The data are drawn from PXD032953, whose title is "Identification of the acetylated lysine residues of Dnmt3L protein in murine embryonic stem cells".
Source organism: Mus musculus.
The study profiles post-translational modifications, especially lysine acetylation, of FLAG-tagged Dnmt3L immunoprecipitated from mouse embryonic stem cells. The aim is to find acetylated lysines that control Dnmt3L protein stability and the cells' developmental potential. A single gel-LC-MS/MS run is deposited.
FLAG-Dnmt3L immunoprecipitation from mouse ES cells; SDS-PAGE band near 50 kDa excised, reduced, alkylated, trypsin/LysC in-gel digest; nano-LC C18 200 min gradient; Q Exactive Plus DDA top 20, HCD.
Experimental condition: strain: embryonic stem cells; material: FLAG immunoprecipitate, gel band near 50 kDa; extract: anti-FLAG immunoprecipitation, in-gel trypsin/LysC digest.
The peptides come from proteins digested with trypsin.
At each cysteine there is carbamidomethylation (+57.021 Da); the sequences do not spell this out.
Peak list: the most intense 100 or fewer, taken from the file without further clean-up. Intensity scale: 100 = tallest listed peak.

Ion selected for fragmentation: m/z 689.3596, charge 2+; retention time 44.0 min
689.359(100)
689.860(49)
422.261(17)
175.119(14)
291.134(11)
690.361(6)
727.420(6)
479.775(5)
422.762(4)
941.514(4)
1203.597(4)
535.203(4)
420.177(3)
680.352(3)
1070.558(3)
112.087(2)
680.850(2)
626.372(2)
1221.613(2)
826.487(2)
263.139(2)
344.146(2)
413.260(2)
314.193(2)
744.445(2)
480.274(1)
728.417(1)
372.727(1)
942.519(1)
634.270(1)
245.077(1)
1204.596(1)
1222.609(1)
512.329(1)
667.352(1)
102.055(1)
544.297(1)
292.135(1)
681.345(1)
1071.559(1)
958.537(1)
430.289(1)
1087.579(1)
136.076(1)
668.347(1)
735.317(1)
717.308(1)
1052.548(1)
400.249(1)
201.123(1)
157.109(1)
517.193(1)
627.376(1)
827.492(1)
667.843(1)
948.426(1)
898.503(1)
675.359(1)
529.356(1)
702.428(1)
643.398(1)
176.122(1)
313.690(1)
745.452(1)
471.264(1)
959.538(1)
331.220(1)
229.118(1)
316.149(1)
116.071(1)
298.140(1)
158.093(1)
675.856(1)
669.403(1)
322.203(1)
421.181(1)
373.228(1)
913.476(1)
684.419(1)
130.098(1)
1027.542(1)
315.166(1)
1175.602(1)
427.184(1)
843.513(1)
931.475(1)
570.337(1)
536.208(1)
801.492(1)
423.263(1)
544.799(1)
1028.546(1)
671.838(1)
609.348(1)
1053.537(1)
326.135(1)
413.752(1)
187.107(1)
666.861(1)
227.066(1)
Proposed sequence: [Formyl]-YVEDVTNVVRR - fairly high, 90%
Theoretical neutral mass: 1376.7048 Da | Precursor error: -0.1 ppm | Matched intensity: 95% | Bond coverage: 9 of 10 | From protein: DNA (cytosine-5)-methyltransferase 3-like (Dnmt3l, Q9CWR8) | Location: 256-266 | Neutral mass: 1376.705 Da | Order not shown by the fragments: Y1-V2
Peak labels:
precursor^2: 689.359
precursor^2+i: 689.860
y7^2: 422.261
y1: 175.119
b2: 291.134
precursor^2+2i: 690.361
y6-NH3: 727.420
y8^2: 479.775
y7^2+i: 422.762
y8-NH3: 941.514
b10: 1203.597
b4: 535.203
b3: 420.177
precursor-H2O^2: 680.352
y9-NH3: 1070.558
Imm-R-NH3: 112.087
precursor-H2O^2+i: 680.850
y5-NH3: 626.372
y7-NH3: 826.487
a2: 263.139
internal VED: 344.146
y3-NH3: 413.260
y2-NH3: 314.193
y6: 744.445
y8^2+i: 480.274
y6-NH3+i: 728.417
y6^2: 372.727
y8-NH3+i: 942.519
b5: 634.270
internal ED: 245.077
b10+i: 1204.596
y4-NH3: 512.329
Imm-E: 102.055
y9^2: 544.297
b2+i: 292.135
y9-NH3+i: 1071.559
y8: 958.537
y3: 430.289
y9: 1087.579
Imm-Y: 136.076
b6: 735.317
b6-H2O: 717.308
internal VT: 201.123
y1-H2O: 157.109
b4-H2O: 517.193
y5-NH3+i: 627.376
y7-NH3+i: 827.492
b8: 948.426
y4: 529.356
y5: 643.398
y1+i: 176.122
y5-NH3^2: 313.690
y6+i: 745.452
y8-NH3^2: 471.264
y8+i: 959.538
y2: 331.220
internal VE: 229.118
internal DVT: 316.149
internal DVT-H2O: 298.140
y1-NH3: 158.093
y5^2: 322.203
b3+i: 421.181
y6^2+i: 373.228
internal VTN: 315.166
a10: 1175.602
y7: 843.513
b4+i: 536.208
y7^2+2i: 423.263
y9^2+i: 544.799
internal VED-H2O: 326.135
y7-NH3^2: 413.752
internal ED-H2O: 227.066